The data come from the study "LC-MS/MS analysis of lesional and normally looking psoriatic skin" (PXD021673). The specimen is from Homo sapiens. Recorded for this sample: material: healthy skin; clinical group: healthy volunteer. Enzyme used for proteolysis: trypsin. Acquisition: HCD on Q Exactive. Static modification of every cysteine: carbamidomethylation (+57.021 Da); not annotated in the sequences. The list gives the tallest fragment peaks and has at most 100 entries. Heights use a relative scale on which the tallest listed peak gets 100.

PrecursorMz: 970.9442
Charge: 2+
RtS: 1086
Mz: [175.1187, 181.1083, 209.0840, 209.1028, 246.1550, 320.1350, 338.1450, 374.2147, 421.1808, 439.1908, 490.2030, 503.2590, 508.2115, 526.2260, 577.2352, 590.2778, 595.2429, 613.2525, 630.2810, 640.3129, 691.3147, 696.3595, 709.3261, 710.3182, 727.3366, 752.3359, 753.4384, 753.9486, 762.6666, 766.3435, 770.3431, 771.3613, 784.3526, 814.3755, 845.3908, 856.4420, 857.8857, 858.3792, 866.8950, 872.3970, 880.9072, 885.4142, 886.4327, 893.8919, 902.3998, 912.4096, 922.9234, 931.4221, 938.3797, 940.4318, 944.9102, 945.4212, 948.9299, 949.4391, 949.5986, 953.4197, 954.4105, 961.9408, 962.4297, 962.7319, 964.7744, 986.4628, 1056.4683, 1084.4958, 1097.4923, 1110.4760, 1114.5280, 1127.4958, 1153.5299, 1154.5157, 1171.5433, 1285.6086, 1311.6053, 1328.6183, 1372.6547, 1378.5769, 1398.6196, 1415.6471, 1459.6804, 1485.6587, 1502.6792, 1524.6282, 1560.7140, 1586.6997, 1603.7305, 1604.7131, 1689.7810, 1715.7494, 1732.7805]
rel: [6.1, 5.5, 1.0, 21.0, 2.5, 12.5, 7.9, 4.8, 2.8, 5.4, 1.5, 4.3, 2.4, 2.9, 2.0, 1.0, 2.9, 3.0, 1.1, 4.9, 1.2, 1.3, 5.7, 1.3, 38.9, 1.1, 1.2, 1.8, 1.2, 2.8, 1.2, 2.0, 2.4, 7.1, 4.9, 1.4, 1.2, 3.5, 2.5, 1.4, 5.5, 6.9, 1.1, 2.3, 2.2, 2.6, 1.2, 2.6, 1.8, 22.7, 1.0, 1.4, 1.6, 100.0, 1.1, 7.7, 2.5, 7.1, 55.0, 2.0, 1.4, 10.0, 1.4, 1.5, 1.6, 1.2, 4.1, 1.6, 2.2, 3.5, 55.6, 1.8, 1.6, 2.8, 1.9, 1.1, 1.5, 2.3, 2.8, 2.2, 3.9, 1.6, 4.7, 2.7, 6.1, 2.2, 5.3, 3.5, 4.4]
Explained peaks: y1 +R 175.1187, y2 +A 246.1550, y3 +Q 374.2147, y4 +E 503.2590, y5 +H 640.3129, y6 +S 727.3366, y7 +S 814.3755, y8 +A 885.4142, y9 +T 986.4628, y10 +Q 1114.5280, y11 +G 1171.5433, y12 +R[Deamidated] 1328.6183, y13 +S 1415.6471, y14 +S 1502.6792, y15 +T 1603.7305, y16 +E 1732.7805, y16²⁺ 866.8950, y17²⁺ +A 902.3998, b2 +HA 209.1028, b3 +E 338.1450, b4 +T 439.1908, b5 +S 526.2260, b6 +S 613.2525, b7 +R[Deamidated] 770.3431, b10 +GQT 1056.4683, b11 +A 1127.4958, b15²⁺ 784.3526, y6-H2O 709.3261, y6-NH3 710.3182, y10-NH3 1097.4923, y11-H2O 1153.5299, y11-NH3 1154.5157, y12-NH3 1311.6053, y13-NH3 1398.6196, y14-NH3 1485.6587, y15-NH3 1586.6997, y16-NH3 1715.7494, y16-H2O²⁺ 857.8857, y16-NH3²⁺ 858.3792, y17-NH3²⁺ 893.8919, b3-H2O 320.1350, b4-H2O 421.1808, b5-H2O 508.2115, b6-H2O 595.2429, b7-H2O 752.3359, b9-NH3 938.3797, b11-NH3 1110.4760, a2 181.1083, parent-H2O²⁺ 961.9408, parent-NH3²⁺ 962.4297
Rank 1: HAETSSR[Deamidated]GQTASSHEQAR
P(correct): 90%
Formula: C75H121N29O32
Calculated mass: 1939.8732 Da